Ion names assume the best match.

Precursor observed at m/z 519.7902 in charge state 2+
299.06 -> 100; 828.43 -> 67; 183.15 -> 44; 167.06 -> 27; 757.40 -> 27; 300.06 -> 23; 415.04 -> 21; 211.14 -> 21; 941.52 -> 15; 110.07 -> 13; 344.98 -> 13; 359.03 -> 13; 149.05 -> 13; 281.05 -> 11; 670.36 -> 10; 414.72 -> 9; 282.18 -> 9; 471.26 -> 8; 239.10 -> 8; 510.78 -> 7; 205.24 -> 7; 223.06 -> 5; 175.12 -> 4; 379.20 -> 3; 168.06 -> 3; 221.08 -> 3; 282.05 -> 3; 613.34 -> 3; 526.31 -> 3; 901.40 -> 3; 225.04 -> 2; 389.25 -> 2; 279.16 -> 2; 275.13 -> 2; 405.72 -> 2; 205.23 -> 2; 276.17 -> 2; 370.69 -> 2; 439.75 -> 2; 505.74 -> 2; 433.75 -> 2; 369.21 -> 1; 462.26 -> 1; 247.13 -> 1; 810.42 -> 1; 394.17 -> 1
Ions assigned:
m/z 175.12: y1
m/z 276.17: y2
m/z 389.25: y3
m/z 526.31: y4
m/z 613.34: y5
m/z 670.36: y6
m/z 757.40: y7
m/z 379.20: y7 2+
m/z 828.43: y8
m/z 414.72: y8 2+
m/z 941.52: y9
m/z 471.26: y9 2+
m/z 211.14: b2
m/z 282.18: b3
m/z 369.21: b4
m/z 370.69: y7-NH3 2+
m/z 810.42: y8-H2O
m/z 405.72: y8-H2O 2+
m/z 462.26: y9-H2O 2+
m/z 183.15: a2
m/z 510.78: parent-H2O 2+
m/z 110.07: imm. H
Best hit: PLASGSHLTR [very high]
Modified residues: none
Chemical formula: C44H75N15O14
Precursor error: +3.9 ppm
Bonds covered: 9 of 9
Protein: Atrophin-1 (ATN1, P54259)
Location: 1082-1091
Taxon: Homo sapiens

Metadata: The sample is from Homo sapiens. Sample conditions: strain: U2OS; material: cells; method: Q Exactive HF; fraction: F6. How were the ions fragmented? By HCD.